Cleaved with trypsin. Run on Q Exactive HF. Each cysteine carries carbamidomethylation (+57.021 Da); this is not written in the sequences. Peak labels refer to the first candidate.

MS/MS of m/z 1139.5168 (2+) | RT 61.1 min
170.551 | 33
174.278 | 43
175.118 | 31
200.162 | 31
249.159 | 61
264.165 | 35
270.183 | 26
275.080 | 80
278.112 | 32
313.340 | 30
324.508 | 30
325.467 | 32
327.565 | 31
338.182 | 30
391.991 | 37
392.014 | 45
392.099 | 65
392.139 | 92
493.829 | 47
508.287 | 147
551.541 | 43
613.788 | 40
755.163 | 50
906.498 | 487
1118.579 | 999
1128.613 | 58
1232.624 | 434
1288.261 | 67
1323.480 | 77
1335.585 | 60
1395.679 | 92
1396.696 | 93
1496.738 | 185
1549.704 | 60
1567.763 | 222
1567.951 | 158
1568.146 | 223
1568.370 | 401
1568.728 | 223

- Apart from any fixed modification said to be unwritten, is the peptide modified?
  No modifications to list.

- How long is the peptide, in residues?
  Length: 19 residues.

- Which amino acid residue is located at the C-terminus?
  Arginine, i.e. R.

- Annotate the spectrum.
  - y10+, 1118.579
- y8+, 906.498
- y11+, 1232.624
- y14+, 1567.763
- y13+, 1496.738
- y4+, 508.287
- y12+, 1395.679
- internal NC, 275.080
- a2+, 249.159
- internal YN, 278.112
- y1+, 175.118
- y2+, 338.182

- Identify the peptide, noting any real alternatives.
  LYNCCATYNPDGELVGLYR
Assignment confidence: high

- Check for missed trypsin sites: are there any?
  No.

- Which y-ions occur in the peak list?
  y1, y2, y4, y8, y10, y11, y12, y13 and y14.